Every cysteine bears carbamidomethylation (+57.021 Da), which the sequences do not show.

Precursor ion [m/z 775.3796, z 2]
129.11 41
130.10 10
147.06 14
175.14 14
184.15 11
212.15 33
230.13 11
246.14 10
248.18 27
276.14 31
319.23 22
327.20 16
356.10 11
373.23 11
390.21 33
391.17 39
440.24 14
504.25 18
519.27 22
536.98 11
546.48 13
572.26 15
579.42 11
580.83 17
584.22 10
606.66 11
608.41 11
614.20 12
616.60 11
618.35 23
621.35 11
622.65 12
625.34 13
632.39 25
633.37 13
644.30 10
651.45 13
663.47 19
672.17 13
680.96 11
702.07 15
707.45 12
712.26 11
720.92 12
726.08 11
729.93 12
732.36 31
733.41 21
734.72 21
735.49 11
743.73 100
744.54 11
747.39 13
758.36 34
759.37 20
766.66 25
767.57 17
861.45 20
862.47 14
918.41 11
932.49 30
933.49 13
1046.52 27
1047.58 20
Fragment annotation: y1-H2O at 129.11, y1 at 147.06, y2-H2O at 230.13, y2 or a2 at 248.18, b2 at 276.14, y3 at 319.23, y4-NH3 or b3-H2O at 373.23, y4 at 390.21, b3 at 391.17, b4 at 504.25, y5 at 519.27, b5 at 618.35, y6 at 632.39, y6 iso1 at 633.37, y13²⁺ at 702.07, y7 at 747.39, precursor-H2O²⁺ at 766.66, y8 at 861.45, y8 iso1 at 862.47, b8 at 918.41, y9 at 932.49, y9 iso1 at 933.49, y10 at 1046.52, y10 iso1 at 1047.58
Peptide: M(ox)KDLNANDIEAATK
How sure: 0.99
Mods: oxidation on M1
Monoisotopic mass: 1548.7454 Da
Mass error: -0.5 ppm
Bonds covered: 12 of 13
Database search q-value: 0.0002
Neutral mass: 1548.745 Da

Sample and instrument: The study covers Rhizobium sp. Leaf68 and Sphingomonas sp. Leaf257. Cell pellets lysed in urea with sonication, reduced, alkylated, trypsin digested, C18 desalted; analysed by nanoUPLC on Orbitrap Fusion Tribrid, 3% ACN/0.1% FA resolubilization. The sample was digested using trypsin. Mass spectrometer: Orbitrap Fusion. Fragmentation method: HCD. Fragment masses are of low resolution, good to about 0.5 m/z.